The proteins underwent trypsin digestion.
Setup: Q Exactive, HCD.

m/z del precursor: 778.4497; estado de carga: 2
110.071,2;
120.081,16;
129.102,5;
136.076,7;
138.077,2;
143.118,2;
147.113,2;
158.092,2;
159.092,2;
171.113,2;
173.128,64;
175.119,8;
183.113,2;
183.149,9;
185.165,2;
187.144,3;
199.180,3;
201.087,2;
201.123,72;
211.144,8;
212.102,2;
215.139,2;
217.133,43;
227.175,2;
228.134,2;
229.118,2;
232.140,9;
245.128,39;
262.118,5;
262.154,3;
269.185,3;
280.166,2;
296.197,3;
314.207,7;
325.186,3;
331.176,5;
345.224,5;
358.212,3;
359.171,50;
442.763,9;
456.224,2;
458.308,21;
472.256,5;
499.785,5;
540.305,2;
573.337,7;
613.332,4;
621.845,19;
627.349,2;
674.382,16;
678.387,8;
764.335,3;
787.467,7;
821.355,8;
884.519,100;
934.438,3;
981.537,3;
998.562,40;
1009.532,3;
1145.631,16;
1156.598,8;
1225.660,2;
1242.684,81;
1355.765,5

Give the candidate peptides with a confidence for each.
SILPFNPITDLLGR
Confidence: 99%

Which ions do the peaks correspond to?
y1 175.119
y2 232.140
y3 345.224
y4 458.308
y5 573.337
y6 674.382
y7 787.467
y8 884.519
y8++ 442.763
y9 998.562
y9++ 499.785
y10 1145.631
y11 1242.684
y11++ 621.845
y12 1355.765
y12++ 678.387
b2 201.123
b3 314.207
y1-NH3 158.092
y9-NH3 981.537
y11-NH3 1225.660
y11-NH3++ 613.332
b2-H2O 183.113
b3-H2O 296.197
a2 173.128
int LG-CO 143.118
int LG 171.113
int LP-CO 183.149
int IT-CO 187.144
int IL-CO 199.180
int LP 211.144
int NP 212.102
int IT 215.139
int PF-CO 217.133
int IL 227.175
int DL 229.118
int PF 245.128
int FN 262.118
int NPI 325.186
int LPF 358.212
int PFN 359.171
int PFNP 456.224
int LPFN 472.256
int PITDL 540.305
F immonium 120.081

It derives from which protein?
Demethylrebeccamycin-D-glucose O-methyltransferase (rebM, C7GHK6), residues 155 to 168.

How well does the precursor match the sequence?
theoretical_mz=778.4458; error=+5.1 ppm.

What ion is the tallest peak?
The peak at m/z 884.519 belongs to y8, i.e. the last 8 residues (PITDLLGR), charge 1+.